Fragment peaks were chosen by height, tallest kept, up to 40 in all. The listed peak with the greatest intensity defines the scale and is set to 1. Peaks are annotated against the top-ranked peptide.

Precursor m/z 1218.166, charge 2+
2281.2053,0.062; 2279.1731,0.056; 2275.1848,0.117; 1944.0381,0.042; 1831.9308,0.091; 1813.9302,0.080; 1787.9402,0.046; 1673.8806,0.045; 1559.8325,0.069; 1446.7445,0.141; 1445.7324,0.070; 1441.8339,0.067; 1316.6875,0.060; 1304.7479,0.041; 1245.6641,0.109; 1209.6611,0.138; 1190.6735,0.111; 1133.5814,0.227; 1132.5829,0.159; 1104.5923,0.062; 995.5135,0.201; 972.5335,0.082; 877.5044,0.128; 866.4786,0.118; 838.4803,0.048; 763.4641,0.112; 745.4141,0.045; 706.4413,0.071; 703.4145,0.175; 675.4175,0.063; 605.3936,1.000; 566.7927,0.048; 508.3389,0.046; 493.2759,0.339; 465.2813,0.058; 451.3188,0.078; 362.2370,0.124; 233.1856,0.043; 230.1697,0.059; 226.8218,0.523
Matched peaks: 451.3188 is y1 +K[+304.2071], 508.3389 is y2 +G, 605.3936 is y3 +P, 706.4413 is y4 +T, 763.4641 is y5 +G, 877.5044 is y6 +N, 1190.6735 is y9 +AEL, 362.2370 is b1 +[+304.2071]-G, 493.2759 is b2 +M, 703.4145 is b4 +PL, 866.4786 is b5 +Y, 995.5135 is b6 +E, 1132.5829 is b7 +H, 1245.6641 is b8 +I, 1316.6875 is b9 +A, 1445.7324 is b10 +E, 1813.9302 is b14-17, 465.2813 is a2, 675.4175 is a4, 838.4803 is a5, 1209.6611 is precursor-17^2
First choice: [+304.2071]-GMPLYEHIAELNGTPGK[+304.2071] - 99%
PTMs: a TMTpro tag on the N-terminus and a TMTpro tag on K17; Molecular formula: C97[13C]14H177N23[15N]4O31S; Monoisotopic mass: 2434.3176 Da; Explained intensity: 64%; Cleavages seen: 15 of 16; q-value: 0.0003; Observed mass: 2434.317 Da; Residues whose order the peaks leave open: P3-L4

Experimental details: The digesting enzyme was trypsin. The data come from Orbitrap Fusion Lumos.